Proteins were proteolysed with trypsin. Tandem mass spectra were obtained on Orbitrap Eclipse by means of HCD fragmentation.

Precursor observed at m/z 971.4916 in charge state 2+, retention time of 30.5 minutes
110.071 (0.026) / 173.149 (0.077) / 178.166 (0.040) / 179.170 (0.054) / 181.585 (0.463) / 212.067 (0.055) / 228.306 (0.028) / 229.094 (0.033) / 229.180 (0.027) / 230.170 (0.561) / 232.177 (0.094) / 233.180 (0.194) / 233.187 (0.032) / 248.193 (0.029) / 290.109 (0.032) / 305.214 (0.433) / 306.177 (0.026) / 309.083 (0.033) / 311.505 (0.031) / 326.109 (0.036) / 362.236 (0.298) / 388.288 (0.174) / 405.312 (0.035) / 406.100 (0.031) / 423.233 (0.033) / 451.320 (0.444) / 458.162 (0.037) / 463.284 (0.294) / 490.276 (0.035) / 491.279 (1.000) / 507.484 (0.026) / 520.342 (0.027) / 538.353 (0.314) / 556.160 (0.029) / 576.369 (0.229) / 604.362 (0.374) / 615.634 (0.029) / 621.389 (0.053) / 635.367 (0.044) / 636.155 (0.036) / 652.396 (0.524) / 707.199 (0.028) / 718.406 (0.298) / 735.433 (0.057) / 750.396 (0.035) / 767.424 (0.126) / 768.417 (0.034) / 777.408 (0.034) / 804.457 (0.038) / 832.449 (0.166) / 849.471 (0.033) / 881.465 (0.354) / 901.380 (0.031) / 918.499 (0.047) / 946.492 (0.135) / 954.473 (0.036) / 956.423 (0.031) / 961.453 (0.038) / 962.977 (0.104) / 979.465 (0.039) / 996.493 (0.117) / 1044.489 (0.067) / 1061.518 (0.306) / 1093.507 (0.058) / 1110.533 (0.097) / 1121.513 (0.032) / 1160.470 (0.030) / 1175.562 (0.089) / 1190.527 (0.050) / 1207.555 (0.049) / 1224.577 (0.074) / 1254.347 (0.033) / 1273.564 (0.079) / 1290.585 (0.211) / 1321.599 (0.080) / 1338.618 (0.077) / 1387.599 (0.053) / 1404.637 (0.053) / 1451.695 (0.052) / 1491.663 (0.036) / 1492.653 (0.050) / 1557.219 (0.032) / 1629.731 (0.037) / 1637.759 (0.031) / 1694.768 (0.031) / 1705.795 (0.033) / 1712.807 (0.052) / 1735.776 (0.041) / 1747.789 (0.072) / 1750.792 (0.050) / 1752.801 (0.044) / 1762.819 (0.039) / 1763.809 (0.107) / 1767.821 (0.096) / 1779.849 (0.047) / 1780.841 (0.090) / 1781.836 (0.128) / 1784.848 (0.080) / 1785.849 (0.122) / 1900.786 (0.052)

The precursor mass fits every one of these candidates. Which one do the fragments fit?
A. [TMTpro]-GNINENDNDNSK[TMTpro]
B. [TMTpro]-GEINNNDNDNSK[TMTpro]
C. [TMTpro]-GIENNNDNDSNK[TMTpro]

B, peptide [TMTpro]-GEINNNDNDNSK[TMTpro].

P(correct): 99%
Fragment ions: 451.32 -> y1+, 538.35 -> y2+, 652.40 -> y3+, 767.42 -> y4+, 881.47 -> y5+, 996.49 -> y6+, 1110.53 -> y7+, 1224.58 -> y8+, 1338.62 -> y9+, 1451.70 -> y10+, 362.24 -> b1+, 491.28 -> b2+, 604.36 -> b3+, 718.41 -> b4+, 832.45 -> b5+, 946.49 -> b6+, 1061.52 -> b7+, 1175.56 -> b8+, 1290.59 -> b9+, 1404.64 -> b10+, 1491.66 -> b11+, 520.34 -> y2-H2O+, 635.37 -> y3-NH3+, 750.40 -> y4-NH3+, 979.47 -> y6-NH3+, 1093.51 -> y7-NH3+, 1207.56 -> y8-NH3+, 1321.60 -> y9-NH3+, 1044.49 -> b7-NH3+, 1273.56 -> b9-NH3+, 1387.60 -> b10-NH3+, 463.28 -> a2+, 576.37 -> a3+, 804.46 -> a5+, 918.50 -> a6+, 962.98 -> p-NH3++, 229.09 -> internal NN, 458.16 -> internal NNND, 305.21 -> intact tag